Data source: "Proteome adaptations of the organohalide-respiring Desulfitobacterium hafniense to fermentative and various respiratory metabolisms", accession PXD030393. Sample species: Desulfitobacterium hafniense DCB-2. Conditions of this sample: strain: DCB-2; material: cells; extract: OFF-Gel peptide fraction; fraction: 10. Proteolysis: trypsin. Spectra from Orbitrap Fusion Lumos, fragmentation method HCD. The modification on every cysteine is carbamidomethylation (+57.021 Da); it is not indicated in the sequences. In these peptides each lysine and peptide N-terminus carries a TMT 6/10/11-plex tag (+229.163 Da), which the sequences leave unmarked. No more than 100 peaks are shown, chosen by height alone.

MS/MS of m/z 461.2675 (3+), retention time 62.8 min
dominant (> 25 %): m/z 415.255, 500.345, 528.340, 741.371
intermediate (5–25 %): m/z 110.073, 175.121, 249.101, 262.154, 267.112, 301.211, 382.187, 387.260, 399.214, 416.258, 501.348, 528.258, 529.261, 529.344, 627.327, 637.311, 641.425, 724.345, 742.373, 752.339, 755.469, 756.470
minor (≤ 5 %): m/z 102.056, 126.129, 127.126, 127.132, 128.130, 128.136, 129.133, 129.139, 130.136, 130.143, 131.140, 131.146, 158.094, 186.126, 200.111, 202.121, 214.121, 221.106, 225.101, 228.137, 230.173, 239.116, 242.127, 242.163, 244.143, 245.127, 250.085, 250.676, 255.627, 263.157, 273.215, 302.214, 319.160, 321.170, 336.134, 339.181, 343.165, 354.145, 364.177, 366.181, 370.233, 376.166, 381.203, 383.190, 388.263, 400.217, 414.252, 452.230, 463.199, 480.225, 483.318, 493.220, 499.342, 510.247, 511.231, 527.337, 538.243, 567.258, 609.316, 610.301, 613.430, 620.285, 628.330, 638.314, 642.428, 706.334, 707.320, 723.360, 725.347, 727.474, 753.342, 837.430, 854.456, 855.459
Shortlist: {"ANIINVEHSR": "99%"}
PTMs: only the fixed ones
Molecular formula: C56[13C]4H101N18[15N]O18
Calculated mass: 1380.7677 Da
Mass error: +9.4 ppm
Explained intensity: 92%
Bond coverage: 9 of 9
Organism: Desulfitobacterium hafniense
Precursor neutral mass: 1380.781 Da
Order taken from the database: none
Peak labels: 102.056 is Imm-E, 110.073 is Imm-H, 126.129 is tag reporter, 127.126 is tag reporter, 127.132 is tag reporter, 128.130 is tag reporter, 128.136 is tag reporter, 129.133 is tag reporter, 129.139 is tag reporter, 130.136 is tag reporter, 130.143 is tag reporter, 131.140 is tag reporter, 131.146 is tag reporter, 158.094 is y1-NH3+, 175.121 is y1+, 186.126 is internal NV-CO, 200.111 is y3++, 214.121 is internal NV, 225.101 is internal HS, 228.137 is internal NI, 230.173 is whole tag, 239.116 is internal EH-CO, 244.143 is y2-H2O+, 245.127 is y2-NH3+, 249.101 is internal EH-H2O, 255.627 is y4-H2O++, 262.154 is y2+, 263.157 is y2+ M+1, 267.112 is internal EH, 273.215 is a1+, 301.211 is b1+, 302.214 is b1+ M+1, 336.134 is internal EHS-H2O, 343.165 is internal NVE, 354.145 is internal EHS, 366.181 is internal VEH, 381.203 is y3-H2O+, 382.187 is y3-NH3+, 383.190 is y3-NH3+ M+1, 387.260 is a2+, 388.263 is a2+ M+1, 399.214 is y3+, 400.217 is y3+ M+1, 415.255 is b2+, 416.258 is b2+ M+1, 480.225 is internal NVEH, 500.345 is a3+, 501.348 is a3+ M+1, 510.247 is y4-H2O+, 511.231 is y4-NH3+, 528.258 is y4+, 528.340 is b3+, 529.261 is y4+ M+1, 529.344 is b3+ M+1, 609.316 is y5-H2O+, 610.301 is y5-NH3+, 613.430 is a4+, 627.327 is y5+, 628.330 is y5+ M+1, 641.425 is b4+, 642.428 is b4+ M+1, 723.360 is y6-H2O+, 724.345 is y6-NH3+, 725.347 is y6-NH3+ M+1, 727.474 is a5+, 741.371 is y6+, 742.373 is y6+ M+1, 755.469 is b5+, 756.470 is b5+ M+1, 837.430 is y7-NH3+, 854.456 is y7+, 855.459 is y7+ M+1